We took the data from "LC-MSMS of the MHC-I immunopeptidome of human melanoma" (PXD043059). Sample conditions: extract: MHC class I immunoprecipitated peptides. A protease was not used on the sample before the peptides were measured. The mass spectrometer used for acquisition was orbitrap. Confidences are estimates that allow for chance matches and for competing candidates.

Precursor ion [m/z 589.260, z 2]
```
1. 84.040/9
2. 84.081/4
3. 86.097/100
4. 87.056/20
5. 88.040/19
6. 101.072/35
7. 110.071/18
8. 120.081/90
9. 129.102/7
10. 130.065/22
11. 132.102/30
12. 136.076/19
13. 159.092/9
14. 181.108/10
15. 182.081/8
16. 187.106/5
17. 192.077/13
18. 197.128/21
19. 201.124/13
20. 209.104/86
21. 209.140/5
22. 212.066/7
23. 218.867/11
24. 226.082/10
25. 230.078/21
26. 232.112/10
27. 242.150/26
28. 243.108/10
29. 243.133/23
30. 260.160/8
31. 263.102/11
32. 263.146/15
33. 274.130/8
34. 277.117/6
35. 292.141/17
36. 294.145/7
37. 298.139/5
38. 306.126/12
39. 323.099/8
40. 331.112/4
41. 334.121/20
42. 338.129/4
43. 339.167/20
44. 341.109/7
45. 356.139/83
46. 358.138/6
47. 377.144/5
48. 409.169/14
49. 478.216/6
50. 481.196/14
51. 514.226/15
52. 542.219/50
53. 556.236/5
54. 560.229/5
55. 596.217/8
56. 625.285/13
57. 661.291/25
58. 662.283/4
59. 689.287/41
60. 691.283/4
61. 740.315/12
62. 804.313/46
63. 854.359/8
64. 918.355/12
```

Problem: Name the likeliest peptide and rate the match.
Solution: AHM[Oxidation]WFDNQI (prob. 99%)

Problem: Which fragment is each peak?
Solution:
| m/z | ion |
|---|---|
| 132.102 | y1+ |
| 260.160 | y2+ |
| 209.104 | b2+ |
| 356.139 | b3+ |
| 542.219 | b4+ |
| 689.287 | b5+ |
| 804.313 | b6+ |
| 918.355 | b7+ |
| 242.150 | y2-H2O+ |
| 243.133 | y2-NH3+ |
| 292.141 | b3-CH4SO+ |
| 338.129 | b3-H2O+ |
| 625.285 | b5-CH4SO+ |
| 740.315 | b6-CH4SO+ |
| 854.359 | b7-CH4SO+ |
| 181.108 | a2+ |
| 514.226 | a4+ |
| 661.291 | a5+ |
| 230.078 | internal DN |
| 243.108 | internal NQ |
| 263.102 | internal FD |
| 306.126 | internal M[Oxidation]W-CO |
| 334.121 | internal M[Oxidation]W |
| 358.138 | internal DNQ |
| 377.144 | internal FDN |
| 596.217 | internal M[Oxidation]WFD |
| 86.097 | immonium L/I |
| 87.056 | immonium N |
| 88.040 | immonium D |
| 101.072 | immonium Q |
| 110.071 | immonium H |
| 120.081 | immonium F |
| 159.092 | immonium W |

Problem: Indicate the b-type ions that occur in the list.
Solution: b2, b3, b4, b5, b6 and b7.

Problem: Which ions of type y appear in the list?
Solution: y1 and y2.

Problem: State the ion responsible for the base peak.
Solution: The peak at m/z 86.097 is the ion immonium L/I, which here means the immonium ion of leucine or isoleucine.

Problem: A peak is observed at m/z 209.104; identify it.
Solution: The peak at m/z 209.104 is b2+: the first 2 residues (AH), charge 1+.